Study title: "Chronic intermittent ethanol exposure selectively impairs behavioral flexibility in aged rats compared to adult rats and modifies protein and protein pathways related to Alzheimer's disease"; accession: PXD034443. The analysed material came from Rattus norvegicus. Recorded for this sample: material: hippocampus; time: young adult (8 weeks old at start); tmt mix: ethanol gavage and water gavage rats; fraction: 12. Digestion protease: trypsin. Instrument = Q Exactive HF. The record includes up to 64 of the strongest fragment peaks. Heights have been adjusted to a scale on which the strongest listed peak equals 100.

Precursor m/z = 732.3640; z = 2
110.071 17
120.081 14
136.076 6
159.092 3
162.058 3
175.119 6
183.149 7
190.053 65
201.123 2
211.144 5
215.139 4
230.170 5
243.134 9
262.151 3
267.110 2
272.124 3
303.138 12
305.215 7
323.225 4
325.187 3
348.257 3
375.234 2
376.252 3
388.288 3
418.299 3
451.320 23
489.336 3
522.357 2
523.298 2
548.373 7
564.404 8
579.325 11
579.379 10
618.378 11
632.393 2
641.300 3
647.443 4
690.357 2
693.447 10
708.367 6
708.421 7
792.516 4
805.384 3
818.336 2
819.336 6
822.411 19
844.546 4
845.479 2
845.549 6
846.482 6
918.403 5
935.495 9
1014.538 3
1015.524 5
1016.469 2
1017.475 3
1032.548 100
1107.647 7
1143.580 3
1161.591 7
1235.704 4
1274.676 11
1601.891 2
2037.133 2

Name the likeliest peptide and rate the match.
* [+42.0106]-M[+15.9949]LEPLNEGFLSR	99%

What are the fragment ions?
120.081  imm F
162.058  a1
175.119  y1
183.149  int PL-CO
190.053  b1
201.123  int LS
211.144  int PL
215.139  int LE-CO
243.134  int LE
262.151  y2
303.138  b2
325.187  int PLN
375.234  y3
579.325  y5
690.357  y6-H2O
708.367  y6
805.384  y7-NH3
822.411  y7
935.495  y8
1014.538  y9-H2O
1015.524  y9-NH3
1032.548  y9
1143.580  y10-H2O
1161.591  y10
1274.676  y11

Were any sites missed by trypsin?
Missed sites: 0.